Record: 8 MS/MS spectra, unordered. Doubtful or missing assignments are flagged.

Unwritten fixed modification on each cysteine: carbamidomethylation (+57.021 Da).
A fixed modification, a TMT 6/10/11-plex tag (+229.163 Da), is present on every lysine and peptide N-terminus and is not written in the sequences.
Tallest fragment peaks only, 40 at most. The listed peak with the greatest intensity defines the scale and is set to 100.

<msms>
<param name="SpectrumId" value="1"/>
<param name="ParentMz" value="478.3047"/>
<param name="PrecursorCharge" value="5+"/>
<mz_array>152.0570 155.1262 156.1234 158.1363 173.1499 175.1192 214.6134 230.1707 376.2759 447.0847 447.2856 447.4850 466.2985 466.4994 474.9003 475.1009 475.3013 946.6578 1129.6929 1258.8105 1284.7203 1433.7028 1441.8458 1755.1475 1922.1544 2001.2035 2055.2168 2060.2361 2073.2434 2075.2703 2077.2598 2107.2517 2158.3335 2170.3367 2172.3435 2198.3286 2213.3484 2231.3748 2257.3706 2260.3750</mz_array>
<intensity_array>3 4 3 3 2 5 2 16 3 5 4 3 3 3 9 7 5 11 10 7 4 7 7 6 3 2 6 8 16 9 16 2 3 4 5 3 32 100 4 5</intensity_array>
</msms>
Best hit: unknown

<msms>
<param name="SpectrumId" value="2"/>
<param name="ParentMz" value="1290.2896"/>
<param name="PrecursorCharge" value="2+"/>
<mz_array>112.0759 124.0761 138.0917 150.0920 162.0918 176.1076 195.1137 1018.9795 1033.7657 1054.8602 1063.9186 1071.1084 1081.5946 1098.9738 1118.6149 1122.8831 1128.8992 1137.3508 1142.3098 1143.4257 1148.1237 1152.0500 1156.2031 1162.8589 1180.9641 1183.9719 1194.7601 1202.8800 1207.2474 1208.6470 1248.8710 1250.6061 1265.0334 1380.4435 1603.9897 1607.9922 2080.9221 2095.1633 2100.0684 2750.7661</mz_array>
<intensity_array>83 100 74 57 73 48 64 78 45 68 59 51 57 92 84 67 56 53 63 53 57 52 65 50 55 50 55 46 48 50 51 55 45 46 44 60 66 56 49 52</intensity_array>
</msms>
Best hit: not identified

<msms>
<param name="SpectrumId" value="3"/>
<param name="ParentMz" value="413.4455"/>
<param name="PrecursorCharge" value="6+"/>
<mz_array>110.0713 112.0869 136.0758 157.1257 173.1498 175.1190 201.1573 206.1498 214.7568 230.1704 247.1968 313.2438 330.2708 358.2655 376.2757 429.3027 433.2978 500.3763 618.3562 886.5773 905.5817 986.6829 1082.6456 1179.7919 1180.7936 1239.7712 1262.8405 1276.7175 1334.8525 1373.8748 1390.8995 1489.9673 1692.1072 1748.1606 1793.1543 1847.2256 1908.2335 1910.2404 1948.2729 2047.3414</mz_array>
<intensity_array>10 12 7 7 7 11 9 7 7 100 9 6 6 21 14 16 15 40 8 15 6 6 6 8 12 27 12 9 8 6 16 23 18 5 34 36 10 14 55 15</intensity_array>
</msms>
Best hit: no confident match

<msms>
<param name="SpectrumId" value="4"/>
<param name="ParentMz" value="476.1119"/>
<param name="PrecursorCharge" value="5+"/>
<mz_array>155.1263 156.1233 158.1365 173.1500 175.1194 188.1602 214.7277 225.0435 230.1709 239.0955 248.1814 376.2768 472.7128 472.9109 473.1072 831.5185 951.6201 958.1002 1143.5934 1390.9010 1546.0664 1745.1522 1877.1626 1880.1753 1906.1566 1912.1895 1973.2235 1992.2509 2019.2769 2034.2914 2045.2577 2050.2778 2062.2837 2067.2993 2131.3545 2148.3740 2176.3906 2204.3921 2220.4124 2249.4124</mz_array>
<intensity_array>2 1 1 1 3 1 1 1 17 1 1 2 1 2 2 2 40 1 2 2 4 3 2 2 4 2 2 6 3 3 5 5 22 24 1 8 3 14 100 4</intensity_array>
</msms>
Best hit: no reliable match

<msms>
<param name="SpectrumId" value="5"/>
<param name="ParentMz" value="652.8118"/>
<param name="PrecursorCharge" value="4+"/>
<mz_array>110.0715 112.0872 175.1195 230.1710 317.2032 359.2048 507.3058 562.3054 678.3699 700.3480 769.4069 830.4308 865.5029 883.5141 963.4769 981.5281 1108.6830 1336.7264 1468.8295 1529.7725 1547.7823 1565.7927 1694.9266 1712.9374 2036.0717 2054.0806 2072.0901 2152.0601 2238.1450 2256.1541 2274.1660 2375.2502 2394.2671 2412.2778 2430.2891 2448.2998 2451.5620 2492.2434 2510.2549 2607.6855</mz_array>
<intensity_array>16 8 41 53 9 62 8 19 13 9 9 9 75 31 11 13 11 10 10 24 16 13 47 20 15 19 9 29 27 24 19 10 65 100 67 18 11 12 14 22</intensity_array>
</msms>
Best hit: SSSASS[Phospho]PEMKDGLPRT[Phospho]PSR
ID confidence: fair, 70%
Could also be: SSSAS[Phospho]SPEMKDGLPRT[Phospho]PSR (speculative, 10%)
Fragment assignments, assuming the first:
175.1195 → y1+
359.2048 → y3+
963.4769 → y8+
317.2032 → b1+
562.3054 → b4+
865.5029 → y8-H3PO4+
1468.8295 → y11-H3PO4+
1694.9266 → y13-H3PO4+
1547.7823 → b11-H3PO4+
2152.0601 → b16-H3PO4+
830.4308 → internal-PEMKD
112.0872 → imm R-NH3
230.1710 → intact tag

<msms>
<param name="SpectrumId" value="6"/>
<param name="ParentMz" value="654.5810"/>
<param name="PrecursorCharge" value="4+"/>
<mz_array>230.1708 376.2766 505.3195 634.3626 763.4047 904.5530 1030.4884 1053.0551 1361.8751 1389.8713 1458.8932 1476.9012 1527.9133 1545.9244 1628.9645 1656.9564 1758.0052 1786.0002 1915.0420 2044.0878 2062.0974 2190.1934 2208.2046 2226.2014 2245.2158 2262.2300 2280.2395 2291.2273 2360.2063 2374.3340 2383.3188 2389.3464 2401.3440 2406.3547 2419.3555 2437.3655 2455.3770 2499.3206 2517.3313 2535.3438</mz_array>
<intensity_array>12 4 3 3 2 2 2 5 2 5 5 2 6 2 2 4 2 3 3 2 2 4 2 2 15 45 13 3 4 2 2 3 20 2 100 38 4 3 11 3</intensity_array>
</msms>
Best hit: STKEKQS[Phospho]S[Phospho]EEEEK
ID confidence: good, 90%
Fragment assignments:
376.2766 → y1+
505.3195 → y2+
634.3626 → y3+
763.4047 → y4+
904.5530 → b4+
1389.8713 → b6+
1458.8932 → b7-H3PO4+
1361.8751 → a6+
230.1708 → intact tag

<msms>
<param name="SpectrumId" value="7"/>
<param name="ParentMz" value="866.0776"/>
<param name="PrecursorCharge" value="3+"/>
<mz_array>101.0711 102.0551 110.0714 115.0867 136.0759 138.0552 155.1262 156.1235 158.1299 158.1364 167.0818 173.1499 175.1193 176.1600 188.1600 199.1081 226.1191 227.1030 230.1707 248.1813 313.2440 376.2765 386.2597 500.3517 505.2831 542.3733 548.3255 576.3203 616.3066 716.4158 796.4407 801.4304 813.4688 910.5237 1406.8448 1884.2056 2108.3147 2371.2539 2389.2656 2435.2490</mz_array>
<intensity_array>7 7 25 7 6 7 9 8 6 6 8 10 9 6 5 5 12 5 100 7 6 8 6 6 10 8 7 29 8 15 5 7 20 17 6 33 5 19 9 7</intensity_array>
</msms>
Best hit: GEFSAS[Phospho]PM[Oxidation]LKSGM[Oxidation]SPEQSR
ID confidence: speculative, 25%
Could also be: GEFSASPM[Oxidation]LKSGM[Oxidation]S[Phospho]PEQSR (speculative, 15%); GEFS[Phospho]ASPM[Oxidation]LKSGM[Oxidation]SPEQSR (speculative, 10%); GEFSASPM[Oxidation]LKS[Phospho]GM[Oxidation]SPEQSR (speculative, 5%)
Fragment assignments, assuming the first:
175.1193 → y1+
616.3066 → y5+
796.4407 → b11-H3PO4++
101.0711 → imm Q
102.0551 → imm E
230.1707 → intact tag

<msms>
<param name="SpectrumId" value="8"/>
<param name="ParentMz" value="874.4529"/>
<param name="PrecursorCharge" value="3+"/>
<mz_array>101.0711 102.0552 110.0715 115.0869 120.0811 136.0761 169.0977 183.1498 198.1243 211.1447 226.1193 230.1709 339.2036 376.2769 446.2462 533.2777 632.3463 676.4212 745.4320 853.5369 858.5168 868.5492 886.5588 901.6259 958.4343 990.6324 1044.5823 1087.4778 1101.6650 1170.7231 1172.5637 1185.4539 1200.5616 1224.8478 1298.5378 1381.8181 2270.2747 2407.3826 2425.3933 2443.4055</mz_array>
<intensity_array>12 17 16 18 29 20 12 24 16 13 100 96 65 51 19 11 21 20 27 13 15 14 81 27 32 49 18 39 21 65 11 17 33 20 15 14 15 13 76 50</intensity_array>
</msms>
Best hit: TDSVIIADQT[Phospho]PT[Phospho]PTRFLK
ID confidence: firm, 98%
Fragment assignments:
376.2769 → y1+
990.6324 → y6+
446.2462 → b2+
533.2777 → b3+
632.3463 → b4+
745.4320 → b5+
858.5168 → b6+
1044.5823 → b8+
1170.7231 → y8-H3PO4+
101.0711 → imm Q
120.0811 → imm F
230.1709 → intact tag

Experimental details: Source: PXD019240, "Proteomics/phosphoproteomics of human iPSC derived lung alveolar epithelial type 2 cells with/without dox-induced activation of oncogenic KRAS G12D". Organism(s): Homo sapiens. Protein cleavage by trypsin. Instrument = Q Exactive HF-X. Fragments with a clear isotope pattern were recalculated as singly charged ions.